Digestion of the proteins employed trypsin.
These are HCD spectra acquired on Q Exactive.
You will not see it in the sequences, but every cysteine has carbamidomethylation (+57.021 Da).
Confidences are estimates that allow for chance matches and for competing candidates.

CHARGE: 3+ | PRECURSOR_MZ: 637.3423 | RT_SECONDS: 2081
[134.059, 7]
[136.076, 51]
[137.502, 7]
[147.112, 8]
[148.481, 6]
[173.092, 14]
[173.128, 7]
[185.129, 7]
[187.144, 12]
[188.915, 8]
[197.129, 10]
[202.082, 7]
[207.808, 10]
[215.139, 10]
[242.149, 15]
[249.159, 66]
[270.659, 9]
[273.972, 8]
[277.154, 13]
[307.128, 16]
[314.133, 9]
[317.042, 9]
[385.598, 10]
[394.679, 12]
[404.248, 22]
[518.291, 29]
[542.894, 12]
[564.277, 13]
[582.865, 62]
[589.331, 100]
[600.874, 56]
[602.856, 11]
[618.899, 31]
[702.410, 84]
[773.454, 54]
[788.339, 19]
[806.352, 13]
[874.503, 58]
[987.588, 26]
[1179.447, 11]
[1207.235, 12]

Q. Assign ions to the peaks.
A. 147.112 y1; 404.248 y4; 518.291 y5; 589.331 y6; 702.410 y7; 773.454 y8; 874.503 y9; 987.588 y10; 277.154 b2; 806.352 b7-H2O; 249.159 a2; 173.092 internal TA; 185.129 internal AL; 187.144 internal LT-CO; 197.129 internal LT-H2O; 202.082 internal NS; 215.139 internal LT; 136.076 immonium Y

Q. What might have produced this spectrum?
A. LYDTETTVLTALANSGIK - near certain

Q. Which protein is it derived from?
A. glucan endo-1,3-beta-D-glucosidase (Q9FLP4, Arabidopsis thaliana), residues 58 to 75 (not unique: other genes encoding it, 4).

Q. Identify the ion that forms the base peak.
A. Ion y6 is the peak at m/z 589.331: the last 6 residues (ANSGIK), charge 1+.

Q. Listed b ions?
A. b2.